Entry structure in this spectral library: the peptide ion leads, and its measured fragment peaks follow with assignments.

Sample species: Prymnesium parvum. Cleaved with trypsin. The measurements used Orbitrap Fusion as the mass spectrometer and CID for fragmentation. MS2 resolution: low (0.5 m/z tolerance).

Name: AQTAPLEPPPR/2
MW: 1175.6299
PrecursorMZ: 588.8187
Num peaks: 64
175.2 12 y1
200.2 8 b2
283.1 12 b3-H2O
301.1 11 b3
345.2 6
347.1 6
354.2 36 b4-H2O
355.2 9
358.1 6
369.1 9 y3
372.2 27 b4
373.2 6 b4 M+1
387.2 8
397.2 10
403.3 10 y7^2+
403.7 6
415.2 8
416.2 6
426.3 10
430.3 7
443.3 7
444.2 19
448.2 6 y4-H2O
466.3 70 y4
467.3 19 y4 M+1
474.3 7
476.2 11
489.9 6
495.8 6
501.3 26
510.2 9
517.3 7
525.3 30
533.3 19
535.3 7
545.2 6
571.2 60
572.2 24
577.0 7
579.8 84
580.3 100 p-H2O^2+
580.9 6
626.3 7
643.3 7
646.4 9
647.4 7
659.4 6
677.3 12
693.4 11 b7-H2O
701.4 9
711.4 40 b7
712.4 12 b7 M+1
730.3 9
733.4 41
734.3 18
805.5 92 y7
806.5 30 y7 M+1
876.6 10 y8
877.5 10 a9
889.7 10
934.3 6
968.5 7
977.6 21 y9
978.6 12 y9 M+1
Reliability: 0.98

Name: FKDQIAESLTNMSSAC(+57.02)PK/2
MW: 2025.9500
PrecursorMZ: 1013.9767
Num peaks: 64
413.2 14
483.5 14
488.4 14
617.3 13
649.4 14 y6
663.1 29 y12^2+
674.5 15
717.7 15
721.5 18
734.2 15
762.2 30
804.5 14 a7
812.9 14
839.4 16
847.5 18
854.5 16
862.0 13
876.5 12 y16^2+ or y8-H2O
884.7 54
888.0 15
890.4 22
891.5 17
894.4 17 y8
905.3 15
922.4 16
938.9 32
942.5 22
946.4 17
949.4 100
949.8 19
961.5 22
977.6 25
978.6 22
981.4 15
990.9 15
995.5 74 y9
996.4 26 y9 M+1
997.9 24
1004.5 17
1004.9 17 p-H2O^2+
1005.5 18
1053.4 15
1056.3 18
1068.0 12
1105.6 15
1160.0 19
1196.1 14
1200.5 17
1239.6 12
1254.4 14
1271.5 16
1277.4 15
1341.8 25
1378.8 14 b12
1395.7 38 y13
1396.8 15 y13 M+1
1508.4 13
1509.7 18
1618.7 15
1623.7 19 b15
1626.7 17
1636.7 15 y15
1751.9 16 y16
1808.7 13
Reliability: 0.99

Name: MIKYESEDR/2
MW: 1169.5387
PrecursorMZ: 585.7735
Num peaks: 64
171.2 5
175.1 12 y1
199.1 8
217.2 24 a2
232.1 8
245.2 13 b2
272.0 4
286.1 4
290.2 19 y2
303.2 16
369.3 8
373.3 12 b3
374.3 7
402.3 10
412.1 4
433.2 5
455.1 4
463.7 60 y7^2+
464.3 25
473.3 11
486.7 11
487.2 6
499.2 5
499.5 4
500.2 5
506.3 22 y4
520.3 13 y8^2+
521.2 6
536.3 32 b4
536.9 5
556.3 4
567.9 7
568.3 27
568.7 5
569.3 19
569.8 4
576.7 21 p-H2O^2+
577.3 39
577.9 4
601.4 8
635.3 47 y5
636.4 5 y5 M+1
637.2 4
665.3 7 b5
670.3 4
672.4 11
698.3 5
787.4 14
788.3 5
798.0 5
798.4 100 y6
799.3 38 y6 M+1
828.4 6
829.4 7
881.3 6 b7
882.3 4
899.3 5
926.3 24
926.7 18
927.4 15
972.5 20
973.5 11
996.5 18 b8
997.5 6 b8 M+1
Reliability: 0.99